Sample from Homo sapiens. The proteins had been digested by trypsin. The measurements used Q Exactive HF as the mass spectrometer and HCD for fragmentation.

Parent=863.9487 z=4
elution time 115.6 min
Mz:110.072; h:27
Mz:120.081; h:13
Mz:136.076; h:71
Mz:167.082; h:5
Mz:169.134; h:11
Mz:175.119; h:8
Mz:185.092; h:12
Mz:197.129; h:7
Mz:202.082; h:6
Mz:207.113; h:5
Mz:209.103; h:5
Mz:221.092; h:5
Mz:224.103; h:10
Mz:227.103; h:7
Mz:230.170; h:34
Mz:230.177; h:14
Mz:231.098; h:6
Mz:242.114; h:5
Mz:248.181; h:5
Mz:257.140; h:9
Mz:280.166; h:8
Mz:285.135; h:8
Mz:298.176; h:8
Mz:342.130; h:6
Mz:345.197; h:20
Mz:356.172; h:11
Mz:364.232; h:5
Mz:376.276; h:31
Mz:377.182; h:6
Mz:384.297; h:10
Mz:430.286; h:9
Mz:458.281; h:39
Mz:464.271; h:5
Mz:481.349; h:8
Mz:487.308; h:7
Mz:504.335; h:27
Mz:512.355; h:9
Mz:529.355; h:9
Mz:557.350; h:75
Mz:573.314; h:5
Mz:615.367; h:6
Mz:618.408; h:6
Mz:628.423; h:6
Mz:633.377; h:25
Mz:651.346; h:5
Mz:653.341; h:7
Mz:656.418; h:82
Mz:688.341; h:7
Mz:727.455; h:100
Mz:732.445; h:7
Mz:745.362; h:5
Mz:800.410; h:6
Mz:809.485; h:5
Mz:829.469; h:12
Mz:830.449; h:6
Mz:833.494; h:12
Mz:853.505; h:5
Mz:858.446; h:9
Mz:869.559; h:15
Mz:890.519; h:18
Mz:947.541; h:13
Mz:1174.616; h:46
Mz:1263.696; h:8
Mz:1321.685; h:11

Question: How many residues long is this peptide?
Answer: A total of 27 residues.

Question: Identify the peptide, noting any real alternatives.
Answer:
1. (tmt)-DLVVAYGTTENSPVTFAHFPEDTVEQK(tmt): 0.99

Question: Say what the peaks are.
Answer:
110.07,Imm-H
120.08,Imm-F
136.08,Imm-Y
167.08,SP-H2O internal
169.13,PV-CO internal
185.09,SP internal
197.13,PV internal
202.08,NS internal
209.10,AH internal
221.09,YG internal
227.10,PE internal
230.17,tag ion
231.10,TE internal
257.14,HF-CO internal
280.17,PVT-H2O internal
285.14,HF internal
298.18,PVT internal
342.13,PED internal
345.20,b(1)
356.17,FAH internal
376.28,y(1)
430.29,a(2)
458.28,b(2)
487.31,y(2)-NH3
504.34,y(2)
529.36,a(3)
557.35,b(3)
615.37,y(3)-H2O
628.42,a(4)
633.38,y(3)
653.34,PVTFAH internal
656.42,b(4)
727.46,b(5)
732.45,y(4)
833.49,y(5)
890.52,b(6)
947.54,b(7)
1174.62,y(8)
1321.69,y(9)

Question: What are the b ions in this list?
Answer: b1, b2, b3, b4, b5, b6 and b7.

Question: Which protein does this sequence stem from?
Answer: Medium-chain acyl-CoA ligase ACSF2, mitochondrial (ACSF2, Q96CM8), residues 403 to 429.